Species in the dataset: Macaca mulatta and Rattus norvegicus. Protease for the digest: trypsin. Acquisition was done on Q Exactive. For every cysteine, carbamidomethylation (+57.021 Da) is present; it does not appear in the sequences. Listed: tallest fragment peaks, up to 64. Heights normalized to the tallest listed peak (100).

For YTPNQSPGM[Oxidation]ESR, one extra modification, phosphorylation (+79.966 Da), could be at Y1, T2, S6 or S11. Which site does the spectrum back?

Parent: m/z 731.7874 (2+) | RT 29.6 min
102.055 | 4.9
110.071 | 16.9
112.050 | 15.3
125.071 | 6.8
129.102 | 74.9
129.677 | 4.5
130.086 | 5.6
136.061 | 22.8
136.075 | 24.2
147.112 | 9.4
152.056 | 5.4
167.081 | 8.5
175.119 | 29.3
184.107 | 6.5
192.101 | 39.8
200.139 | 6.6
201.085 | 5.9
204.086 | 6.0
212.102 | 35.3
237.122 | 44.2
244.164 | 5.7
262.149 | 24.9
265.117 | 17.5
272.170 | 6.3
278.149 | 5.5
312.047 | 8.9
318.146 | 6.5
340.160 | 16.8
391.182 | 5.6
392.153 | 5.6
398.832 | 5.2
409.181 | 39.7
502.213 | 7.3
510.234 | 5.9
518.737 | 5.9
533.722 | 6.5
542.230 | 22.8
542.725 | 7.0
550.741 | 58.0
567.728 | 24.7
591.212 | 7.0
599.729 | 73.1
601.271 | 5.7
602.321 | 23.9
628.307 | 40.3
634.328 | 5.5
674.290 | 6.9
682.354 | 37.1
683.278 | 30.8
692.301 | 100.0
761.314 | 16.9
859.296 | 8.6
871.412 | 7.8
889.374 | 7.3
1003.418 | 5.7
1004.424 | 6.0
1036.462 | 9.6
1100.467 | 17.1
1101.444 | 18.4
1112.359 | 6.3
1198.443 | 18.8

Position of the modification: S6. Written out: YTPNQS[Phospho]PGM[Oxidation]ESR. A modification at S6 accounts for b2 at 265.117, y10++ at 599.729 and y10 at 1198.443, whereas one at T2 does not. Placement on S6 fits b2 at 265.117, y10++ at 599.729 and y10 at 1198.443; placement on Y1 does not. With the modification on S6 there is a fit to y2 at 262.149 and y6 at 692.301; with it on S11 there is not.

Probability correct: 99%
Ions assigned: 175.119 is y1, 262.149 is y2, 692.301 is y6, 859.296 is y7, 1198.443 is y10, 599.729 is y10++, 265.117 is b2, 674.290 is y6-H2O, 761.314 is y7-H3PO4, 889.374 is y8-H3PO4, 1003.418 is y9-H3PO4, 502.213 is y9-H3PO4++, 1100.467 is y10-H3PO4, 550.741 is y10-H3PO4++, 567.728 is y10-CH4SO++, 591.212 is y10-NH3++, 237.122 is a2, 184.107 is internal-PN-CO, 212.102 is internal-PN, 340.160 is internal-PNQ, 102.055 is imm E, 136.075 is imm Y, 1004.424 is y9-H3PO4 isotope